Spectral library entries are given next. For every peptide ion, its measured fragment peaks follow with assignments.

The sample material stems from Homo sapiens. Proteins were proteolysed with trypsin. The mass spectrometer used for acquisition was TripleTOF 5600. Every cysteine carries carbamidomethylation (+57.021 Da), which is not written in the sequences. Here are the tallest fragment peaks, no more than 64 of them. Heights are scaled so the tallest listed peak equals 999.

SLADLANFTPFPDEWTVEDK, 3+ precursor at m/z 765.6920
BEGIN PEAKS
1118.486 999 (y9+)
173.133 537
1362.594 479
1362.622 393 (y11+)
1118.519 257
201.125 241 (b2+)
1118.443 221
777.385 218 (y6+)
906.406 213 (y7+)
559.751 199 (y9++)
217.133 196
777.361 176
811.503 174
915.460 165 (b9-H2O+)
262.143 165 (y2+)
120.088 157
591.291 155 (y5+)
915.418 155
342.129 148 (PDE internal)
681.818 136 (y11++)
1021.427 129
1100.472 122 (y9-H2O+)
685.360 121 (b7+)
814.407 119 (b8-H2O+)
369.172 115 (b4-H2O+)
300.159 114 (LAD internal)
1021.466 109 (y8+)
217.143 107
1362.659 107
213.090 106
631.297 105
1037.607 105
500.219 105
832.427 105 (b8+)
369.189 101
86.100 99
587.271 99
1265.549 99 (y10+)
458.232 98
528.212 95 (PDEW internal)
571.294 94
716.326 93
1362.552 92
373.176 92 (y3-H2O+)
700.357 91
387.201 91 (WTV internal)
710.304 91
667.326 86
120.079 85 (F immonium)
1118.538 85
490.241 85
832.396 84
569.291 80
801.397 79
413.208 79
888.394 79 (y7-H2O+)
500.272 78 (b5+)
591.310 78
399.172 78
1022.449 78
733.342 77
553.280 77
629.254 77
1153.631 77
END PEAKS
Confidence in the match: near certain

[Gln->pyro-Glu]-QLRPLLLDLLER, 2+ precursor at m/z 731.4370
BEGIN PEAKS
932.567 999 (b8+)
932.520 941
530.318 785
871.525 592 (y7+)
833.495 565
1287.743 538 (b11+)
1081.669 490 (y9+)
758.438 442 (y6+)
497.231 405
945.586 405
287.142 392
704.422 392
1082.636 392
946.561 320
571.319 295
86.098 294 (L/I immonium)
110.075 294
381.243 294
120.085 265
175.118 245 (y1+)
530.340 245 (y4+)
591.373 245
832.485 245
84.048 242
1045.619 223
1114.555 222
696.400 212
704.464 209
324.230 209 (PLL internal)
573.303 209
906.502 209
203.117 197
721.402 197
371.176 196
461.235 196
719.388 196
313.141 173
385.235 161
491.267 161
381.220 161 (b3+)
531.328 161
159.086 160
556.332 160
632.378 160
814.461 160
984.623 160 (y8+)
558.282 149
584.253 148
1182.658 147
1418.662 111
1286.622 98
1294.760 98
1394.914 98
1462.556 98
1490.808 98
END PEAKS
Confidence in the match: near certain

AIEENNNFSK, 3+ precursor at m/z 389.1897
BEGIN PEAKS
664.313 999
157.133 843 (a2+)
381.219 788 (y3+)
234.147 737 (y2+)
86.098 660 (L/I immonium)
495.251 552 (y4+)
288.204 526
185.131 430 (b2+)
504.270 320
504.290 315
495.273 307
478.231 304 (y4-NH3+)
147.112 295 (y1+)
274.125 281
664.344 257
465.184 255
592.277 237 (y5-NH3+)
516.325 230
473.697 230
87.056 219 (N immonium)
514.265 218
443.207 211 (b4+)
241.085 205
409.221 194
380.198 192
383.512 192 (prec-NH3+++)
577.300 185
231.103 179
557.257 174 (b5+)
372.170 167
120.082 160 (F immonium)
672.262 160
456.668 160
403.241 156
84.045 154 (E-H2O immonium)
664.280 149
373.138 148 (EEN internal)
575.242 147
663.337 141
314.176 135 (b3+)
447.667 135
609.320 134
671.301 134 (b6+)
671.326 133
129.104 128 (y1-H2O+)
515.330 128
84.083 128
355.129 128 (EEN-H2O internal)
516.343 127
246.125 121
491.221 114 (y8++)
689.283 114
175.120 109
452.139 108
505.241 108
336.156 107
216.135 103 (y2-H2O+)
243.137 103 (IE internal)
610.300 103
377.839 103
706.322 103 (y6-NH3+)
END PEAKS
Confidence in the match: very likely
Next best: ALEENNNFSK - long shot

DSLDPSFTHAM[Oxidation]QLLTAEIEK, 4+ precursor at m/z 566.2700
BEGIN PEAKS
690.366 999 (y6+)
86.097 787 (L/I immonium)
298.136 376 (b3-H2O+)
595.356 270
203.064 257 (b2+)
803.448 236 (y7+)
690.323 233
175.069 219 (a2+)
589.322 216 (y5+)
431.169 212 (b4+)
276.160 187 (y2+)
500.263 163 (y4-H2O+)
894.505 147
1029.486 147
185.088 146
389.250 140
589.291 140
756.347 140
803.412 140
917.398 140
518.288 129 (y4+)
544.250 123
916.419 123
201.108 123
691.401 123
415.184 117
785.404 117
84.043 117 (E-H2O immonium)
302.130 117
516.216 117
604.198 117
1031.415 117
129.102 100 (y1-H2O+)
130.090 100
258.143 100 (y2-H2O+)
300.121 100 (DPS internal)
510.232 100
518.246 100
147.115 96 (y1+)
557.263 94
570.284 94
620.271 94
243.132 93 (EI internal)
270.145 93
316.151 93 (b3+)
332.159 93 (PSF internal)
441.189 93
501.246 93 (y4-NH3+)
788.321 93
804.301 93
819.344 93
1218.487 93 (b11+)
774.348 83
704.364 76
728.319 76
803.317 76
914.390 76
917.539 76
373.173 70
452.203 70
888.387 70
916.379 70
1144.519 70
1346.546 70 (b12+)
END PEAKS
Confidence in the match: near certain